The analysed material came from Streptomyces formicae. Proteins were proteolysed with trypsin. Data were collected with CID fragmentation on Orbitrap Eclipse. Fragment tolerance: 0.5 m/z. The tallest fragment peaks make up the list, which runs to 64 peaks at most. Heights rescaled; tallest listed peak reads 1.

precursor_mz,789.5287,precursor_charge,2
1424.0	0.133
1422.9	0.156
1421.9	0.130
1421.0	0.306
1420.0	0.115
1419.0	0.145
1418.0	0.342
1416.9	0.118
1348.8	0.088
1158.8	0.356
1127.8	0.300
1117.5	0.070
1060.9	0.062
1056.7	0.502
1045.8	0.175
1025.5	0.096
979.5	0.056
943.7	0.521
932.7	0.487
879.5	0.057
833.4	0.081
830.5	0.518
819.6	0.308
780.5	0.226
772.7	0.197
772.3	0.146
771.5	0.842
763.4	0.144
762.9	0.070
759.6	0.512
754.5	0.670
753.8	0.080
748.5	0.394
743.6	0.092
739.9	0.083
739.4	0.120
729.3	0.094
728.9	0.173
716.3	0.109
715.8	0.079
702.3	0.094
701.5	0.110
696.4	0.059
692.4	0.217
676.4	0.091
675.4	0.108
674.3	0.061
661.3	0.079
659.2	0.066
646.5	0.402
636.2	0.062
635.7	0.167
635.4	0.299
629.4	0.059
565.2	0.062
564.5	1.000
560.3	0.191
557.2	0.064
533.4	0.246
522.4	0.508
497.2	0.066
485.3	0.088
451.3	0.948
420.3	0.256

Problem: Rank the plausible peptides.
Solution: (+304.21)-DLILAIIAK(+304.21)
Probability: 0.99
Close rivals: none found

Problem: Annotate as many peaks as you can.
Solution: 420.3 b1+ | 451.3 y1+ | 522.4 y2+ | 533.4 b2+ | 629.4 b3-NH3+ | 635.4 y3+ | 646.5 b3+ | 748.5 y4+ | 759.6 b4+ | 780.5 parent-H2O++ | 819.6 y5+ | 830.5 b5+ | 932.7 y6+ | 943.7 b6+ | 1045.8 y7+ | 1056.7 b7+ | 1127.8 b8+ | 1158.8 y8+

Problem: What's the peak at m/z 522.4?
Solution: Assignment for m/z 522.4: y2+, i.e. the last 2 residues (AK), charge 1+.

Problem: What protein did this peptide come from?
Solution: 3-isopropylmalate dehydratase large subunit (leuC, A0ABY3WIP8), residues 182 to 190.

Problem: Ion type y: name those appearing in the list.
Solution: y1, y2, y3, y4, y5, y6, y7 and y8.